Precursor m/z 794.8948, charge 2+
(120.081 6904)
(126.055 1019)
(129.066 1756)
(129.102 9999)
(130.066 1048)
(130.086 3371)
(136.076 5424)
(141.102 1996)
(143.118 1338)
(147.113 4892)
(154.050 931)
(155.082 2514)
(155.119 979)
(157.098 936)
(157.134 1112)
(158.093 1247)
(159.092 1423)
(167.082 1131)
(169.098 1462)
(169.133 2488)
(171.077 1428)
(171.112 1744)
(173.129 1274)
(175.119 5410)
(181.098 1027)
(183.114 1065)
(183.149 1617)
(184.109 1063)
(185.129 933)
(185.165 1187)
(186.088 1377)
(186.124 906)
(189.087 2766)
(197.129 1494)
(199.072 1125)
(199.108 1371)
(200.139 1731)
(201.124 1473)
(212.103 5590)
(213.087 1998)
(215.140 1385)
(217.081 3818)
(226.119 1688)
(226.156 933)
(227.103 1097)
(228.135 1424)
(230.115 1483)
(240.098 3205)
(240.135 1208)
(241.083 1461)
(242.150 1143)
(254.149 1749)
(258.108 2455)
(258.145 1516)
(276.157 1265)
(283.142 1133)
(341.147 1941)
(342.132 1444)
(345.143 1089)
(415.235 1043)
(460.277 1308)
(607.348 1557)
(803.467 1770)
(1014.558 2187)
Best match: SEQETPNPVFAIEK (prob. 99%)
Formula: C70H109N17O25
Theoretical neutral mass: 1587.7781 Da
Mass error: -1.9 ppm
Intensity explained: 35%
Bond coverage: 8 of 13
From protein: Protein-export protein SecB (secB, A0A6A7RRD9)
Location: 2-15
Fragment assignments:
147.113 → y(1)
276.157 → y(2)
460.277 → y(4)
607.348 → y(5)
803.467 → y(7)
1014.558 → y(9)
217.081 → b(2)
345.143 → b(3)
129.102 → y(1)-18
130.086 → y(1)-17
258.145 → y(2)-18
199.072 → b(2)-18
189.087 → a(2)
415.235 → PVFA internal
120.081 → immonium F

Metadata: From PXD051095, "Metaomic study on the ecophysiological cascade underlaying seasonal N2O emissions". The sample: organism: wastewater treatment plant microbial community; extract: total protein, tryptic peptides. Digestion of the proteins employed trypsin. Instrument: Q Exactive Plus (fragmentation by HCD).